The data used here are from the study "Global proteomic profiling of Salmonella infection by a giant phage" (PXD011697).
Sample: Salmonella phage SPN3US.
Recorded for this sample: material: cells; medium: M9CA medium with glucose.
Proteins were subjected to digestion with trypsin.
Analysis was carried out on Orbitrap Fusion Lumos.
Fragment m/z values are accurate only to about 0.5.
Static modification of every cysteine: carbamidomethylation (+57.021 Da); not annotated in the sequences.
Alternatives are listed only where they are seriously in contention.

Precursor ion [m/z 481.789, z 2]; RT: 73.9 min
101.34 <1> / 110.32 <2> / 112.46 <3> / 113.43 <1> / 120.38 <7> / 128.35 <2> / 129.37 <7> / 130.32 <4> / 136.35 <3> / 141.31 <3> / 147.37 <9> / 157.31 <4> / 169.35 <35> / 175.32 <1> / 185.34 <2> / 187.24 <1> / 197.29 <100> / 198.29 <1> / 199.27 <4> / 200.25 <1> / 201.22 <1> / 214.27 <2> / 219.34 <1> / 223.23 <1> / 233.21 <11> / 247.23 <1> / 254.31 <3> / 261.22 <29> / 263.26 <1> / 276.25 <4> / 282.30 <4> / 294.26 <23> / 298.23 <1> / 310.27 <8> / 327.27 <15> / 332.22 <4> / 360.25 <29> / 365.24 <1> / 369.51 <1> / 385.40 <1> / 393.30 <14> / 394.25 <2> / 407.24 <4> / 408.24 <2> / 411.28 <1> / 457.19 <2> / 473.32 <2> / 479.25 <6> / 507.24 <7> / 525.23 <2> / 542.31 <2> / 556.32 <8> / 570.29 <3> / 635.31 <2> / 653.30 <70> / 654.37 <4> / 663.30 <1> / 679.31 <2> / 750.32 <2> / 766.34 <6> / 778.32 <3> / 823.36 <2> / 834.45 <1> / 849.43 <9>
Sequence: [Delta:H(2)C(2)]-LGIPYVFK - 85%
Calculated monoisotopic mass: 961.5637 Da | Observed mass: 961.563 Da | Stretches of unproven order: L1-G2
Interpreted peaks: b2 (197.29), y5 (653.30), a2 (169.35), y2 (294.26), y5++ (327.27), y3 (393.30), y1 (147.37), y4 (556.32), b3 (310.27), y6 (766.34), b4 (407.24), a3 (282.30), y5 isotope (654.37), y2-H2O (276.25), b5 (570.29), y5-H2O (635.31), y3 isotope (394.25)